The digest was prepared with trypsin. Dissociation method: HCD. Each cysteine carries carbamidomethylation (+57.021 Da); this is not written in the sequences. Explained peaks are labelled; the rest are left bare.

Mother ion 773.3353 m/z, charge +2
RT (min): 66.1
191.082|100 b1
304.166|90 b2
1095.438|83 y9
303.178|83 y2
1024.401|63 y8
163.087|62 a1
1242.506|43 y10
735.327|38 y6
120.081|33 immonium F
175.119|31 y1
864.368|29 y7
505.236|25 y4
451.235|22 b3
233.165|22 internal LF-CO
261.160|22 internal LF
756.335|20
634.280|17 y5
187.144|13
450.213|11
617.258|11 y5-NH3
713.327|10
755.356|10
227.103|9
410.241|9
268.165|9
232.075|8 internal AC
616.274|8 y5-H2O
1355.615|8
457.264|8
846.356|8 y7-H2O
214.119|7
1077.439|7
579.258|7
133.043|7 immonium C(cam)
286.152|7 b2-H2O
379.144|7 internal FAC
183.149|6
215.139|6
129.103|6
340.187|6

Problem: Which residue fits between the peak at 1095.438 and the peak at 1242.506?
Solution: For a gap of 147.068, the match is phenylalanine (F), with residue mass 147.068.

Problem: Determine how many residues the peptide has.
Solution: It has 12 residues.

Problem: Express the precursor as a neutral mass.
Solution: Taking the proton mass 1.00728 off the m/z and then multiplying by 2 gives 1544.656 Da.

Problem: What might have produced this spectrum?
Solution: (carb)-FLFACETESDQR
ID confidence: confident, 99%